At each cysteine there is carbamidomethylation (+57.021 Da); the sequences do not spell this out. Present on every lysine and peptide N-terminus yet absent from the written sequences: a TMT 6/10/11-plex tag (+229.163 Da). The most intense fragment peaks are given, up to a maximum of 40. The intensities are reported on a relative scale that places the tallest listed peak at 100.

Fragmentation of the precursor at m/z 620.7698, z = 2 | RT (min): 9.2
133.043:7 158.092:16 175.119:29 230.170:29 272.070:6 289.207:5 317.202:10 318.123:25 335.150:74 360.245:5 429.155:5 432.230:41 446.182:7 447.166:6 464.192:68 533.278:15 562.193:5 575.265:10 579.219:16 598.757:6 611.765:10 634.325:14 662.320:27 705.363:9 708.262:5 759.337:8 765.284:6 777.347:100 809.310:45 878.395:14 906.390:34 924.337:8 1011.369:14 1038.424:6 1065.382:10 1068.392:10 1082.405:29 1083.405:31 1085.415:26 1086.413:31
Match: SDTEDECR [99%]
Monoisotopic mass: 1239.5240 Da
Mass error: +0.8 ppm
Matched intensity: 75%
Bond coverage: 7 of 7
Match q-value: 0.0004
Interpreted peaks: 175.119 is y1 | 335.150 is y2 | 464.192 is y3 | 579.219 is y4 | 708.262 is y5 | 809.310 is y6 | 924.337 is y7 | 317.202 is b1 | 432.230 is b2 | 533.278 is b3 | 662.320 is b4 | 777.347 is b5 | 906.390 is b6 | 158.092 is y1-NH3 | 318.123 is y2-NH3 | 446.182 is y3-H2O | 447.166 is y3-NH3 | 562.193 is y4-NH3 | 759.337 is b5-H2O | 289.207 is a1 | 634.325 is a4 | 878.395 is a6 | 611.765 is p-H2O++ | 133.043 is immonium C(cam) | 230.170 is cleaved tag

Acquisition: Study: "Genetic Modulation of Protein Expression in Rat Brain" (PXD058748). Organism: Rattus norvegicus. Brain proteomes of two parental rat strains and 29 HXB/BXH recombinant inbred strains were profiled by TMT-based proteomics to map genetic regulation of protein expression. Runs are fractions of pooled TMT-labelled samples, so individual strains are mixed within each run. The sample: material: whole brain. Peptides were generated by digestion with trypsin. Which instrument and fragmentation? Orbitrap Fusion and HCD.